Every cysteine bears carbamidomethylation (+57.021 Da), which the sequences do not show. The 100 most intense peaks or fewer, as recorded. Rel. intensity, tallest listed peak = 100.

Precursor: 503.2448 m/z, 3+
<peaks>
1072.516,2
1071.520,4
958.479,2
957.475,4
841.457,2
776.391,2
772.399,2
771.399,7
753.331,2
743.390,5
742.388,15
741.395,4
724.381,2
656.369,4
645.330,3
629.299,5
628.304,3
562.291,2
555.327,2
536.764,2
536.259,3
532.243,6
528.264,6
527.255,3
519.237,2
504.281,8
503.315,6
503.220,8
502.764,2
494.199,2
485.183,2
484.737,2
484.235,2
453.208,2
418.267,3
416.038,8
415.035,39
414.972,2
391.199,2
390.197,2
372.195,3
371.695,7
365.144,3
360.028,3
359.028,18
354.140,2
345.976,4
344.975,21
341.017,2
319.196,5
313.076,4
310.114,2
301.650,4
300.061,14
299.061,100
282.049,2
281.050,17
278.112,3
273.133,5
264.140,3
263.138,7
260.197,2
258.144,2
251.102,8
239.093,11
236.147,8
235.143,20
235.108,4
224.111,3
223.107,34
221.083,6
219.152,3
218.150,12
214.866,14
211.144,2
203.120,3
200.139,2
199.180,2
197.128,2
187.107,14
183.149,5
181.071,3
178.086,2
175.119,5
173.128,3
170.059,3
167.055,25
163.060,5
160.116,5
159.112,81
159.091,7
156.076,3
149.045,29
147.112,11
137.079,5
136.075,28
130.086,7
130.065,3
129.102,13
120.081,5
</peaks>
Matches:
- SVSYNWDTHVTAK (99%)
Molecular formula: C67H98N18O22; Precursor error: +1.5 ppm; Bonds covered: 10 of 12; Protein: Mucin-2 (Fcgbpl1, E9PVG8); Location: 562-574; Organism: Mus musculus; Precursor neutral mass: 1506.713 Da
Annotated peaks: 159.112 (a2), 136.075 (Imm-Y), 187.107 (b2), 129.102 (y1-18), 218.150 (y2), 147.112 (y1), 771.399 (y7), 159.091 (Imm-W), 130.086 (y1-17), 319.196 (y3), 160.116 (a2 isotope), 137.079 (Imm-Y isotope), 1071.520 (y9), 656.369 (y6), 957.475 (y8), 527.255 (y9-18^2+), 536.259 (y9^2+), 365.144 (internal-SYN), 418.267 (y4), 219.152 (y2 isotope), 1072.516 (y9 isotope), 772.399 (y7 isotope), 555.327 (y5), 200.139 (y2-18), 536.764 (y9^2+ isotope), 958.479 (y8 isotope), 354.140 (internal-DTH), 453.208 (internal-DTHV)

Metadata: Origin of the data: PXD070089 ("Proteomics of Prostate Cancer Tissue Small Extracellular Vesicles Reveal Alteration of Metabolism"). Sample from Mus musculus. Sample conditions: material: prostate tissue small extracellular vesicles; extract: ultracentrifugation with iodixanol density cushion. Enzyme used for proteolysis: trypsin. MS instrument: Q Exactive HF | fragmentation: HCD.